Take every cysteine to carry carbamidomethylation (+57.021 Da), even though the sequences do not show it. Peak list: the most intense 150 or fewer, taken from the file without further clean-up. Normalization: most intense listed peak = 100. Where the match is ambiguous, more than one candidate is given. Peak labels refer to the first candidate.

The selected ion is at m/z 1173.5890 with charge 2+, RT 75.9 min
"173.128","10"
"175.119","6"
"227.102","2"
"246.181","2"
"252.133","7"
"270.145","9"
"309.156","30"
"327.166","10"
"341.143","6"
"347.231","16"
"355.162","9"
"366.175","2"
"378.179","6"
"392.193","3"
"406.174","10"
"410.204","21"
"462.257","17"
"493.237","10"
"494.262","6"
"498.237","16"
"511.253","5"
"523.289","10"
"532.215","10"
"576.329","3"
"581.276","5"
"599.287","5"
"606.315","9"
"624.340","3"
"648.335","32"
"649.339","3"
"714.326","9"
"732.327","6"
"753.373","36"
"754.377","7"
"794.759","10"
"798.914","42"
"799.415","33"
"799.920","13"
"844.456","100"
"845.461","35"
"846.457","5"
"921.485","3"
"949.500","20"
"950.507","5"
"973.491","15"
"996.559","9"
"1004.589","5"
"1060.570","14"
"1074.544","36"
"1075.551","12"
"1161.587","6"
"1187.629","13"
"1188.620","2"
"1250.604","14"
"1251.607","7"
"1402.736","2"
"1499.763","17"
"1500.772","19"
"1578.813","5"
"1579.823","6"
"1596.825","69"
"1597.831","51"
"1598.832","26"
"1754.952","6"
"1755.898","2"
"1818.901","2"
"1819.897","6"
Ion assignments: 246.181 y2 +VK, 347.231 y3 +T, 462.257 y4 +D, 648.335 y5 +W, 844.456 y7 +PV, 973.491 y8 +E, 1074.544 y9 +T, 1187.629 y10 +L, 1499.763 y13 +PNT, 1596.825 y14 +P, 798.914 y14++, 1578.813 y14-H2O, 732.327 b9-H2O, 173.128 a2, 227.102 int. EP, 309.156 int. PPN, 410.204 int. PPNT, 498.237 int. PVWD, 523.289 int. PPNTL, 649.339 y5 isotope, 799.415 y14++ isotope, 799.920 y14++ 2nd isotope, 845.461 y7 isotope, 846.457 y7 2nd isotope, 1075.551 y9 isotope, 1500.772 y13 isotope, 1579.823 y14-H2O isotope, 1597.831 y14 isotope, 1598.832 y14 2nd isotope
Proposed sequence: SIGGSGFGSPPNTLTEPVWDTVK (prob. 0.98)
Mods: none
Formula: C105H160N26O35
Calculated monoisotopic mass: 2345.1539 Da
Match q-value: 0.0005
Protein match: Protein YIP4b (YIP4B, Q93VH1)
Position in protein: 93-115
Order taken from the database: S1-S9, P11-T13, P17-V18, V22-K23

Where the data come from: Sample from Arabidopsis thaliana. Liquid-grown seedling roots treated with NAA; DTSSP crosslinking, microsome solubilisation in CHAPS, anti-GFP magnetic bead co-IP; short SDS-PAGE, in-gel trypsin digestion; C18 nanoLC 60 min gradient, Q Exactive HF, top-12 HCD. Recorded for this sample: strain: Col-0; material: roots; treatment: naphthyl acetic acid; dose: 5 µM; time: 3 days after treatment (17 days growth); medium: 0.3x Murashige and Skoog, 1% sucrose, liquid; extract: anti-GFP co-immunoprecipitation of crosslinked microsomes. The proteins had been digested by trypsin.